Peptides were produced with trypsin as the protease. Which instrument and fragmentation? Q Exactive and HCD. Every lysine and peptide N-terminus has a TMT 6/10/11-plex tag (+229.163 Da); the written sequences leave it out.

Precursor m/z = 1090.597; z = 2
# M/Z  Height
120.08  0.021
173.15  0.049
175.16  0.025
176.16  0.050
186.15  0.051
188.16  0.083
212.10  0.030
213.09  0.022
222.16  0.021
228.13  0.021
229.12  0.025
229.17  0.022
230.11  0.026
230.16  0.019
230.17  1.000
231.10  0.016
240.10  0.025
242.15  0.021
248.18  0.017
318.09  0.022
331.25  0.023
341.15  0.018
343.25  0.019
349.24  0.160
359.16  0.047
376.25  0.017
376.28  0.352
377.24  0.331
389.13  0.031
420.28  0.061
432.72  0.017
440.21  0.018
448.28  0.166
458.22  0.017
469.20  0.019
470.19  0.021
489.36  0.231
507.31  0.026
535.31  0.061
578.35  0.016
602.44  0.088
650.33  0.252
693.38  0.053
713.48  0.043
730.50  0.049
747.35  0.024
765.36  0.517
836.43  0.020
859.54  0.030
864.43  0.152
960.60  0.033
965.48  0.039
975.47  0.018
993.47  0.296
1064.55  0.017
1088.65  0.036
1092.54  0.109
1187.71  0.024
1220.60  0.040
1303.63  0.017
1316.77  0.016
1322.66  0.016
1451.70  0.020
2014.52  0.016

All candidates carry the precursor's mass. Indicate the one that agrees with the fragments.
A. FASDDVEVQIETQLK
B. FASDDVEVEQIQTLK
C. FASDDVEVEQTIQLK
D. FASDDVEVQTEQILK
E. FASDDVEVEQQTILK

It is D, FASDDVEVQTEQILK. The matched b and y ions number 15 for A, 13 for B, 14 for C, 18 for D and 14 for E.

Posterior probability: 0.99
Ion assignments:
ion	m/z
y1	376.28
y2	489.36
y3	602.44
y4	730.50
y5	859.54
y6	960.60
y7	1088.65
y8	1187.71
y9	1316.77
b1	377.24
b2	448.28
b3	535.31
b4	650.33
b5	765.36
b6	864.43
b7	993.47
b8	1092.54
b9	1220.60
y4-NH3	713.48
b5-H2O	747.35
b7-H2O	975.47
b10-H2O	1303.63
a1	349.24
a2	420.28
a3	507.31
a6	836.43
a7	965.48
a8	1064.55
internal QT-H2O	212.10
internal TE-H2O	213.09
internal VQ	228.13
internal VE	229.12
internal QT	230.11
internal TE	231.10
internal QI	242.15
internal SDD	318.09
internal QTE-H2O	341.15
internal QTE	359.16
internal ASDD	389.13
internal EVQT	458.22
imm(F)	120.08
whole tag	230.17